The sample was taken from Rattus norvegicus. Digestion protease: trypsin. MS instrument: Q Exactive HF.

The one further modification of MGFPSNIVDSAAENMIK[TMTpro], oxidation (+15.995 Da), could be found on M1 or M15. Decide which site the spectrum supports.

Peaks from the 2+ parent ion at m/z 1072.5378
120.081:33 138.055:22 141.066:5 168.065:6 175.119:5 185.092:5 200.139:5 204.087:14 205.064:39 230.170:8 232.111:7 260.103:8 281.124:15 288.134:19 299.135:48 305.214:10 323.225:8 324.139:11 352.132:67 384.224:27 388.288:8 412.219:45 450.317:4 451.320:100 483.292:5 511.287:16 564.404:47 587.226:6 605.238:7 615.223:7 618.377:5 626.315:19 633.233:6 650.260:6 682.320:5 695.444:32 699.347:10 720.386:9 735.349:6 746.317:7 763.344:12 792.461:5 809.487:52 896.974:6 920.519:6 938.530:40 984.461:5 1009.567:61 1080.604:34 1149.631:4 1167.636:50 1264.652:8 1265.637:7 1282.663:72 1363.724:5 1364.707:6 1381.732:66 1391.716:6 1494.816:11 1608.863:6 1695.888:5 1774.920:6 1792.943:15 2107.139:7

The modified residue is M1: M[Oxidation]GFPSNIVDSAAENMIK[TMTpro]. With the modification on M1 there is a fit to b3 at 352.132, y9 at 1282.663 and y10 at 1381.732; with it on M15 there is not.

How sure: 0.99
Annotation: 451.32 y1; 1282.66 y9; 352.13 b3; 1381.73 y10; 1009.57 y6; 809.49 y4; 1167.64 y8; 299.14 internal PSN; 564.40 y2; 412.22 internal PSNI; 938.53 y5; 205.06 b2; 1080.60 y7; 120.08 immonium F; 695.44 y3; 626.32 internal PSNIVD; 288.13 b3-CH4SO; 511.29 internal PSNIV; 1792.94 y14; 281.12 internal PSN-H2O; 763.34 b7; 324.14 a3; 1494.82 y11; 699.35 b7-CH4SO; 305.21 tag ion; 1264.65 y9-H2O; 1265.64 y9-NH3; 746.32 b7-NH3; 735.35 a7; 896.97 y14++; 650.26 b6; 920.52 y5-H2O; 1364.71 y10-NH3; 633.23 b6-NH3; 1608.86 y12; 1774.92 y14-H2O; 185.09 internal PS; 1695.89 y13; 141.07 b2-CH4SO; 1363.72 y10-H2O; 792.46 y4-NH3; 1149.63 y8-H2O